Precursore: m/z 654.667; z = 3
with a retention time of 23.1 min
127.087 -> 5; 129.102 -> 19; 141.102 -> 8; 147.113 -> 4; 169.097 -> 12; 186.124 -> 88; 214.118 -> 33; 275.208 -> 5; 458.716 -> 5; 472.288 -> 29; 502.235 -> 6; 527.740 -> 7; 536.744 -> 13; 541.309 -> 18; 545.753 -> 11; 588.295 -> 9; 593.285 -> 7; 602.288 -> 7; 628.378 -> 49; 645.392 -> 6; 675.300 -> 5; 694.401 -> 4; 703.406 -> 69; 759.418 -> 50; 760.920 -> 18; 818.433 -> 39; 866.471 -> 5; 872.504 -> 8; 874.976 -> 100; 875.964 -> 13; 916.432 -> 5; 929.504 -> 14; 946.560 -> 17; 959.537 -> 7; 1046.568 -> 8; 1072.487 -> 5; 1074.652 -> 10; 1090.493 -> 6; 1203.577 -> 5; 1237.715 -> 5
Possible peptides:
1. RKQC(pam)EEASSIMGVPSLR - 0.35
Observed mass: 1960.979 Da
Interpreted peaks: 472.29 [y4], 628.38 [y6 +GV], 759.42 [y7 +M], 872.50 [y8 +I], 959.54 [y9 +S], 1046.57 [y10 +S], 916.43 [b7], 458.72 [b7²⁺], 502.24 [b8²⁺ +S], 1090.49 [b9 +S], 545.75 [b9²⁺], 1203.58 [b10 +I], 602.29 [b10²⁺], 1072.49 [b9-H2O], 536.74 [b9-H2O²⁺], 593.29 [b10-H2O²⁺]

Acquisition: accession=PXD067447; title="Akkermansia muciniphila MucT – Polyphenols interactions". This sample is of Akkermansia muciniphila ATCC BAA-835 origin. Recorded for this sample: strain: MucT (ATCC BAA-835); material: cells; medium: basal medium; treatment: vehicle control; time: 21 h. Proteolysis was carried out with trypsin. The instrument in this experiment was Orbitrap Exploris 480; ions were fragmented by HCD.